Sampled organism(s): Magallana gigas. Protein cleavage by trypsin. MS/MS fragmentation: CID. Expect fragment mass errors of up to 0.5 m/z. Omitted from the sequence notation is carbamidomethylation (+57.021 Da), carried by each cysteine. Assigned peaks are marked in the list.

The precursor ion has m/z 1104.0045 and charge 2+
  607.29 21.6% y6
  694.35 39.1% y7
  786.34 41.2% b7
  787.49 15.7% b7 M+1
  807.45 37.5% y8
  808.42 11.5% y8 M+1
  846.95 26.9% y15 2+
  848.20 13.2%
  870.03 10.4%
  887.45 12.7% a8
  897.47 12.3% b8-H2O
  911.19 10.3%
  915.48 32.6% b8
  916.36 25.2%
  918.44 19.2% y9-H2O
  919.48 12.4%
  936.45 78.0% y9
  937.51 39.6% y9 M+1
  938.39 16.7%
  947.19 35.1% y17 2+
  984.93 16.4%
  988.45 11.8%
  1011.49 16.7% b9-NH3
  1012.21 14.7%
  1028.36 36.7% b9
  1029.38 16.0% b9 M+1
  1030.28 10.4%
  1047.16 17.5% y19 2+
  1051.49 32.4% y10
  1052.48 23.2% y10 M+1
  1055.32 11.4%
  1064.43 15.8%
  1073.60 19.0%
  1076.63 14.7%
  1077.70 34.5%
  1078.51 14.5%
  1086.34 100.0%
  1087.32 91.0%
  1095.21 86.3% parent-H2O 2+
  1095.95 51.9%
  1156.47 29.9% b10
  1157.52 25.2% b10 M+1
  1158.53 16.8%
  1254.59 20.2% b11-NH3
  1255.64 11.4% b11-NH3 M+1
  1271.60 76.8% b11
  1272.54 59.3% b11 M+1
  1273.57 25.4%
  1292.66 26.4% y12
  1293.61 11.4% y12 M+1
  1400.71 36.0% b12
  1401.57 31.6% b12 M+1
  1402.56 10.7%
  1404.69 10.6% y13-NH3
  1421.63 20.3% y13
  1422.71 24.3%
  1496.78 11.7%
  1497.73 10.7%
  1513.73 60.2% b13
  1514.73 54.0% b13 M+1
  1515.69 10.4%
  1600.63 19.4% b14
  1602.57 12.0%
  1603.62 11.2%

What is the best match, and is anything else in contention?
#1 NAEAERDELQDELSSNTTGK, 0.99

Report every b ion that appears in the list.
b7, b8, b9, b10, b11, b12, b13 and b14.

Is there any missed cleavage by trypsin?
n = 1; after R6.